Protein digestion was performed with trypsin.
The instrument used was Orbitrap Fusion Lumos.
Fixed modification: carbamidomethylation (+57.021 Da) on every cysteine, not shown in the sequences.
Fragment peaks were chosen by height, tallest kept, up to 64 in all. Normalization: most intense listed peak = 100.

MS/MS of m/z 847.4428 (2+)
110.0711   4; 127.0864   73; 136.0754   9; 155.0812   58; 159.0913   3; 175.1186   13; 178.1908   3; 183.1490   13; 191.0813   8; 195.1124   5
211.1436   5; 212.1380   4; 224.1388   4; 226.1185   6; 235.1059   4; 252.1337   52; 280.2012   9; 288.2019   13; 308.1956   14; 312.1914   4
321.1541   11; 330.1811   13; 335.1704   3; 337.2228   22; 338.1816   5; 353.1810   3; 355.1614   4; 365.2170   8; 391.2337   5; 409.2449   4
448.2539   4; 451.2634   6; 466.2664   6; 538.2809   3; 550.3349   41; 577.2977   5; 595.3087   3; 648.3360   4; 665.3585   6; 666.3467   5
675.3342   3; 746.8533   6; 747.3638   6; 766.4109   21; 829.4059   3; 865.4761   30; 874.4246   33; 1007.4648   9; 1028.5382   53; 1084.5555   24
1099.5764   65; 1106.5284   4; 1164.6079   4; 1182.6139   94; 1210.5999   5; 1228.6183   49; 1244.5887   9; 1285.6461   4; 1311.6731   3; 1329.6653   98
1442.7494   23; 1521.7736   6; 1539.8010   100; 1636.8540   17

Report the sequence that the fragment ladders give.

The precursor at m/z 847.4428 with charge 2+ has a neutral mass of 1692.871 Da.

Series: y; read from: C-terminus; start: water plus a proton (19.018):
y1 175.1186: +156.1008 = R
y2 338.1816: +163.0630 = Y
y3 451.2634: +113.0818 = L/I
y4 550.3349: +99.0715 = V
y5 665.3585: +115.0236 = D
y6 766.4109: +101.0524 = T
y7 865.4761: +99.0652 = V
y8 1028.5382: +163.0621 = Y
y9 1099.5764: +71.0382 = A
y10 1228.6183: +129.0419 = E
y11 1329.6653: +101.0470 = T
y12 1442.7494: +113.0841 = L/I
y13 1539.8010: +97.0516 = P
y14 1636.8540: +97.0530 = P
Last y -> MH+ (whole peptide): 57.02 = G

Starting from a proton (1.007), the b series reads from the N-terminus:
b2 155.0812: +154.0739 = a gap that may be G + P (this step gives no order)
b3 252.1337: +97.0525 = P
b4 365.2170: +113.0833 = L/I
b5 466.2664: +101.0494 = T
b6 595.3087: +129.0423 = E
b7 666.3467: +71.0380 = A
b8 829.4059: +163.0592 = Y

We match the spectrum to GPPITEAYVTDVLYR, calculated mass 1692.872 Da. The mass differences alone cannot distinguish L from I.

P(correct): 0.99
Fragment annotation: a2 at 127.0864 | immonium Y at 136.0754 | b2 at 155.0812 | y1 at 175.1186 | int PI-CO at 183.1490 | int PP at 195.1124 | int PI at 211.1436 | a3 at 224.1388 | int AY at 235.1059 | b3 at 252.1337 | int PPI at 308.1956 | int PIT at 312.1914 | y2-NH3 at 321.1541 | a4 at 337.2228 | y2 at 338.1816 | b4 at 365.2170 | int PPIT at 409.2449 | b5-H2O at 448.2539 | y3 at 451.2634 | b5 at 466.2664 | y4 at 550.3349 | b6-H2O at 577.2977 | b6 at 595.3087 | b7-H2O at 648.3360 | y5 at 665.3585 | b7 at 666.3467 | int PITEAY at 675.3342 | y6 at 766.4109 | b8 at 829.4059 | y7 at 865.4761 | y8 at 1028.5382 | y9 at 1099.5764 | y10-H2O at 1210.5999 | y10 at 1228.6183 | y11 at 1329.6653 | y12 at 1442.7494 | y13 at 1539.8010 | y14 at 1636.8540